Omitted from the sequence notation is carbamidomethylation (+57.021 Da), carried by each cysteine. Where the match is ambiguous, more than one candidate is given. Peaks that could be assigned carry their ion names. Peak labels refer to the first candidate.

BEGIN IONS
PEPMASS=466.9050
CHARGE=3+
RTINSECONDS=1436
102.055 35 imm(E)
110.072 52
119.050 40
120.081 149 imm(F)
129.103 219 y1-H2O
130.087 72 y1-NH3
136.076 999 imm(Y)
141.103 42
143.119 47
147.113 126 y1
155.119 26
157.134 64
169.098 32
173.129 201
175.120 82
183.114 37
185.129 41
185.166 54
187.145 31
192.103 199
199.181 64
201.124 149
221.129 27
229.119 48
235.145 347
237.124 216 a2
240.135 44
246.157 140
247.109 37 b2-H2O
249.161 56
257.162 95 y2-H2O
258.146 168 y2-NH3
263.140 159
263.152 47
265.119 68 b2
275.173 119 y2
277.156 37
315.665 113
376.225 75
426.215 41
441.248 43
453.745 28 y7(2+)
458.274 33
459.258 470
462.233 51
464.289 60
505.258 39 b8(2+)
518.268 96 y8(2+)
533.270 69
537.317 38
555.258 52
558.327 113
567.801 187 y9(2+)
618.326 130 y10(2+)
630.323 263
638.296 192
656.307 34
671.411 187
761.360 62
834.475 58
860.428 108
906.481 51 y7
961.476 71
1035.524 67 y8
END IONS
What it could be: {"YTVENFRVDQK": "very strong"}
Molecular formula: C62H95N17O20
Share of listed intensity explained: 41%
Cleavages seen: 7 of 10
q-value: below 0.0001

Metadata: Conditions of this sample: organism: mouse cecal microbiota; treatment: 100% U-13C glucose labelling; medium: deoxygenated M9 medium with 0.3 g/L sodium thioglycolate; setting: anaerobic incubation. Digestion protease: trypsin. Peptides were fragmented with HCD and the spectra were recorded on Orbitrap Fusion Lumos.